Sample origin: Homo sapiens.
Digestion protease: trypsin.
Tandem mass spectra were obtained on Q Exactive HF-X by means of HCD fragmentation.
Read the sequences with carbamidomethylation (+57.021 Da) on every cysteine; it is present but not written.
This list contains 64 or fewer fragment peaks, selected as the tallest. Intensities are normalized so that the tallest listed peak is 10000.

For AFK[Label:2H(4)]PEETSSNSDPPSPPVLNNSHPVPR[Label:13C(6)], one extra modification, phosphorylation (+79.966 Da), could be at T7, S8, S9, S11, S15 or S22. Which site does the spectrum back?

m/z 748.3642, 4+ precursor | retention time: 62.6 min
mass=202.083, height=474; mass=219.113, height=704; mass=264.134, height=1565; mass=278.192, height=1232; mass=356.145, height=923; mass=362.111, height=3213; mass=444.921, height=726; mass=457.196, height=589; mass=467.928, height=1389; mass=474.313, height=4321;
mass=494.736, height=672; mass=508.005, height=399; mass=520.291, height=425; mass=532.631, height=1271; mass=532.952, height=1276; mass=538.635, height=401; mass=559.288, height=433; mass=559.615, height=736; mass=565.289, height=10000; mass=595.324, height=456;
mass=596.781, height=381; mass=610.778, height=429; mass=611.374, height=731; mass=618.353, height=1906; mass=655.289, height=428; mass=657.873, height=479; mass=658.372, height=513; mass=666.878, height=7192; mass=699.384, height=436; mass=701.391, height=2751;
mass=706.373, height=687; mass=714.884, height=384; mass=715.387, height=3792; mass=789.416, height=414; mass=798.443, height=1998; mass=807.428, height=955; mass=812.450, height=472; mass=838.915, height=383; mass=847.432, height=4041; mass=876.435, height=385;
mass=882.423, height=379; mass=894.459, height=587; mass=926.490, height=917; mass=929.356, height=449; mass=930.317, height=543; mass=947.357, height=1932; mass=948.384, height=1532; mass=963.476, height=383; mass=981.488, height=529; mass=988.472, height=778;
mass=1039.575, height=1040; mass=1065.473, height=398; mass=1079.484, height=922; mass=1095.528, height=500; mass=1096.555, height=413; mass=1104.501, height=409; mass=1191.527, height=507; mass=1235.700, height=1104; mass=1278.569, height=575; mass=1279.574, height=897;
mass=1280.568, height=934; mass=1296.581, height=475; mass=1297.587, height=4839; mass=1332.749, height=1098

The site of modification is S15; the peptide is AFK[Label:2H(4)]PEETSSNSDPPS[Phospho]PPVLNNSHPVPR[Label:13C(6)]. S15 accounts for y15+++ at 565.289, y15++ at 847.432 and b12 at 1297.587, which S11 cannot do. Placement on S15 fits y15+++ at 565.289, y15++ at 847.432 and b12 at 1297.587; placement on S9 does not. The observation of y15+++ at 565.289, y15++ at 847.432 and b12 at 1297.587 is consistent with S15 and inconsistent with S8.

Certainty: 99%
Peak identities: 565.289 (y15+++) | 666.878 (y12++) | 1297.587 (b12) | 474.313 (y4) | 847.432 (y15++) | 362.111 (PPS[Phospho] internal) | 701.391 (y13-H3PO4++) | 798.443 (y15-H3PO4++) | 618.353 (y11++) | 278.192 (y2) | 1235.700 (y11) | 1332.749 (y12) | 1039.575 (y9) | 1280.568 (b12-NH3) | 356.145 (PEE internal) | 926.490 (y8) | 1279.574 (b12-H2O) | 611.374 (y5) | 444.921 (y12+++) | 219.113 (b2) | 706.373 (b6) | 457.196 (PEET internal) | 894.459 (b8) | 981.488 (b9) | 658.372 (y12-H2O++ isotope) | 1095.528 (b10) | 657.873 (y12-H2O++) | 202.083 (SN internal) | 812.450 (y7) | 655.289 (PPS[Phospho]PPV internal) | 520.291 (y9++) | 789.416 (b7-H2O) | 876.435 (b8-H2O) | 838.915 (y15-NH3++) | 963.476 (b9-H2O)